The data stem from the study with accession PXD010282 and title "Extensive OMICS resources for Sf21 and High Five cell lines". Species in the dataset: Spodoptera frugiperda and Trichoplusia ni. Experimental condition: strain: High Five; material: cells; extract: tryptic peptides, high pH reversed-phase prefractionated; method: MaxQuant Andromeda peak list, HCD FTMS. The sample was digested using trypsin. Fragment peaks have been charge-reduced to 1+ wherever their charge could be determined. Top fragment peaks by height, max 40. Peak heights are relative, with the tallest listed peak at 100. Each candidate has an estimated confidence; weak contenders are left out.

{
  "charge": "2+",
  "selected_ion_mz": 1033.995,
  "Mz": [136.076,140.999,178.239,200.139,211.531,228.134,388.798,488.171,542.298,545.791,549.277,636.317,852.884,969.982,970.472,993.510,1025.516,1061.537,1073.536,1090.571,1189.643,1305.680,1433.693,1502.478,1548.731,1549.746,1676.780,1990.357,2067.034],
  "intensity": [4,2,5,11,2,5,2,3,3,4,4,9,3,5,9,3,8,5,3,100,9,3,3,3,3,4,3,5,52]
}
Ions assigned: Y immonium at 136.076; a2 at 200.139; b2 at 228.134; internal PPFIS at 542.298; y10^2+ at 545.791; y5 at 549.277; y6 at 636.317; y9 at 993.510; y10-17 at 1073.536; y10 at 1090.571; y11 at 1189.643; y13 at 1433.693; y14 at 1548.731; y14 M+1 at 1549.746; y15 at 1676.780
Candidate: NLYQDEDVPPFISPYGGR
Match confidence: 0.99
Elemental formula: C94H135N23O30
Explained intensity: 61%
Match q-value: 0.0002
Residues the ladder does not order: N1-L2, E6-D7, P10-I12, P14-R18